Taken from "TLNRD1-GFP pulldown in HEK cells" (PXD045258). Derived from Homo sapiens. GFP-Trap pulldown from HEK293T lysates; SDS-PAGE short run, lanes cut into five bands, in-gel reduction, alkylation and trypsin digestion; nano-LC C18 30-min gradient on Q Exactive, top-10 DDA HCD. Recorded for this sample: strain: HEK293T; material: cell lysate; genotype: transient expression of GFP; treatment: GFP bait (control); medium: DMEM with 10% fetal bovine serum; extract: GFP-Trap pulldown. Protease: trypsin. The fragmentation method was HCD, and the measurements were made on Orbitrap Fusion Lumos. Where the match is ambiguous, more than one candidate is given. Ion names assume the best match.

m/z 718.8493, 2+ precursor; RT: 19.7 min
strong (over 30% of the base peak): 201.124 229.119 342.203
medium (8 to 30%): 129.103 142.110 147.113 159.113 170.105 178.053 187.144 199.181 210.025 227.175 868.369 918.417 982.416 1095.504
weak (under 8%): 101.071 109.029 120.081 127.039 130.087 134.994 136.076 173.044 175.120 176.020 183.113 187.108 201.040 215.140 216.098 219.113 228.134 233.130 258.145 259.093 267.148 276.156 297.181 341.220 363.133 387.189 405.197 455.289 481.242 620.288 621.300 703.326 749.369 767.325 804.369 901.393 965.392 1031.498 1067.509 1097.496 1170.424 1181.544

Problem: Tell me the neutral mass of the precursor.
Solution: The m/z less the proton mass (1.00728), all multiplied by 2, is 1435.684 Da.

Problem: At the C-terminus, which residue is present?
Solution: The residue is lysine (K).

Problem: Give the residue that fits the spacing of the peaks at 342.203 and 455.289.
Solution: Here the gap is 113.086, a match for leucine or isoleucine (L/I) with its residue mass of 113.084.

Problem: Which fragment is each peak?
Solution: 101.071 [Imm-Q] | 129.103 [y1-H2O] | 130.087 [y1-NH3] | 147.113 [y1] | 199.181 [int(LL-CO)] | 201.124 [a2] | 216.098 [int(NT)] | 227.175 [int(LL)] | 228.134 [int(LN)] | 229.119 [b2] | 258.145 [y2-H2O] | 259.093 [int(EE)] | 276.156 [y2] | 341.220 [int(LLN)] | 342.203 [b3] | 363.133 [int(NTM[+15.9949])] | 387.189 [y3-H2O] | 405.197 [y3] | 455.289 [b4] | 620.288 [y5] | 703.326 [y6-CH4SO] | 767.325 [y6] | 804.369 [y7-CH4SO] | 868.369 [y7] | 918.417 [y8-CH4SO] | 965.392 [y8-NH3] | 982.416 [y8] | 1031.498 [y9-CH4SO] | 1095.504 [y9]

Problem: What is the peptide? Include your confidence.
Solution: DLLLNTM[+15.9949]SQEEK [confident, 99%]

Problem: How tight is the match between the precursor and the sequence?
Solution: m/z (calc) = 718.8505; error = -1.7 ppm.

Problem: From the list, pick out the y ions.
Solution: y1, y2, y3, y5, y6, y7, y8 and y9.